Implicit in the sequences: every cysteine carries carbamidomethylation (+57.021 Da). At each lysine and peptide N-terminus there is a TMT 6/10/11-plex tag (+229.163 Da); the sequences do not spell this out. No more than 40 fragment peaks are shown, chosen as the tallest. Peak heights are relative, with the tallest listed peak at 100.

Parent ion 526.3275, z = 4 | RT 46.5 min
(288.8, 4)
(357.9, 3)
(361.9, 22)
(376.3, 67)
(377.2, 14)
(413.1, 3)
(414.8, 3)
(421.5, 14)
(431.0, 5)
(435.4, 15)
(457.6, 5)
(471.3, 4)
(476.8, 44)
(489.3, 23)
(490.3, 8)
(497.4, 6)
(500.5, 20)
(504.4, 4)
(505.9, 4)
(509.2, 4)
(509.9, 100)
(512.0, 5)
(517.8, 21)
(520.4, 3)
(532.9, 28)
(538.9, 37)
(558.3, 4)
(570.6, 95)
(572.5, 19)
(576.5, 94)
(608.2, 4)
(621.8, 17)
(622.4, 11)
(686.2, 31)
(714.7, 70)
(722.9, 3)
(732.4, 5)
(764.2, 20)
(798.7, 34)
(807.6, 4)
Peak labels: 376.3 (y1 +K) | 489.3 (y2 +L) | 576.5 (y3 +S) | 288.8 (y3²⁺) | 621.8 (b9²⁺) | 686.2 (b10²⁺ +Q) | 714.7 (b11²⁺ +G) | 476.8 (b11³⁺) | 764.2 (b12²⁺ +V) | 509.9 (b12³⁺) | 807.6 (b13²⁺ +S) | 538.9 (b13³⁺) | 798.7 (b13-H2O²⁺) | 572.5 (y9²⁺ or b8²⁺) | 377.2 (y1 iso1) | 490.3 (y2 iso1)
Leading candidate: HRPELPLAVQGVSLK [confident, 99%]
Modified residues: only the fixed ones; Molecular formula: C90[13C]8H166N24[15N]2O24; Precursor error: +1.5 ppm; Matched intensity: 67%; Cleavages seen: 6 of 14; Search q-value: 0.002; Protein match: ATP-binding cassette sub-family C member 6 (Abcc6, Q9R1S7); Organism: Mus musculus; Measured neutral mass: 2101.281 Da

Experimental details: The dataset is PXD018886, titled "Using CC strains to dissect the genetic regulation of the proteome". Organism(s): Mus musculus. Sample conditions: material: liver; strain: Collaborative Cross inbred strains (mixed); mixed: 10 Collaborative Cross mice of both sexes plus pooled reference channel. Protease used: trypsin. MS instrument: Orbitrap Fusion Lumos | fragmentation: CID. Fragment m/z values are accurate only to about 0.5.